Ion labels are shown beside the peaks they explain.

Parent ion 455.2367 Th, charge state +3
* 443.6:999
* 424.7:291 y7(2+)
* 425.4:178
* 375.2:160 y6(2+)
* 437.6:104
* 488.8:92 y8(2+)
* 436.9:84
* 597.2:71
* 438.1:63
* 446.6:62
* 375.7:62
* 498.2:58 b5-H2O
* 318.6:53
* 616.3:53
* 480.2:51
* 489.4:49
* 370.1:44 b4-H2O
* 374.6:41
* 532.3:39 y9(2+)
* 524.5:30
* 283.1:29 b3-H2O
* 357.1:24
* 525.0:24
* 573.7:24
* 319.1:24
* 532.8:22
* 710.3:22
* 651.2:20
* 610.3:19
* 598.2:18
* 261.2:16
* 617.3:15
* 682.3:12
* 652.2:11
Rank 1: EGNSQVLDFAKR
Posterior probability: 0.99
Theoretical neutral mass: 1362.6892 Da
Backbone bonds with an ion: 4 of 11
Protein: General transcription and DNA repair factor IIH subunit TFB2 (TFB2, Q02939)
Protein's organism: Saccharomyces cerevisiae
Measured neutral mass: 1362.688 Da
Order taken from the database: E1-N3, L7-R12

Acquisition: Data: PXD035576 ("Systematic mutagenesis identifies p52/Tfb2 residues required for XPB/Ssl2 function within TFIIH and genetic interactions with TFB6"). The sample under study is from Saccharomyces cerevisiae. Recorded for this sample: material: Rad3-protein A immunoprecipitate (TFIIH) from whole-cell extract; medium: CSM minus leucine; extract: IgG pull-down, TEV elution, trypsin digest. Proteins were cut into peptides with trypsin. Measurements were performed with Orbitrap Eclipse as the instrument. Fragment masses are of low resolution, good to about 0.5 m/z.